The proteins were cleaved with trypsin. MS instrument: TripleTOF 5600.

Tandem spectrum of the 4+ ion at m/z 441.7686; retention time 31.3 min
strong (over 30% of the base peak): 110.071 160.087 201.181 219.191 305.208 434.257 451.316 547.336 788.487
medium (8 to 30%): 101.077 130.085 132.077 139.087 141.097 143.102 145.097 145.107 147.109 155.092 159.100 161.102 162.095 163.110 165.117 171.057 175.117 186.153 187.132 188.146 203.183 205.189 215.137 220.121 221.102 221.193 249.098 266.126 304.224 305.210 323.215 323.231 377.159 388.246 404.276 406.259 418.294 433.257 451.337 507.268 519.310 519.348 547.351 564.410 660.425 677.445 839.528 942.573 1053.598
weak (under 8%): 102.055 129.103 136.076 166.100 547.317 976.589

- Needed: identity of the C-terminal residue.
  Residue: lysine (K).

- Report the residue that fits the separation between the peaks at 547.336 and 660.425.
  With a residue mass of 113.084, leucine or isoleucine (L/I) matches the gap of 113.089.

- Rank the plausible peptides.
  [iTRAQ8plex]-ELLQHQFLK[iTRAQ8plex]
Posterior probability: 0.99
Runners-up: nothing close

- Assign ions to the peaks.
  y1+ 451.316
y2+ 564.410
y4+ 839.528
y5+ 976.589
b1+ 434.257
b2+ 547.336
b3+ 660.425
b4+ 788.487
b6+ 1053.598
a1+ 406.259
a2+ 519.348
int LQHQ 507.268
imm. E 102.055
imm. H 110.071

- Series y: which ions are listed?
  y1, y2, y4 and y5.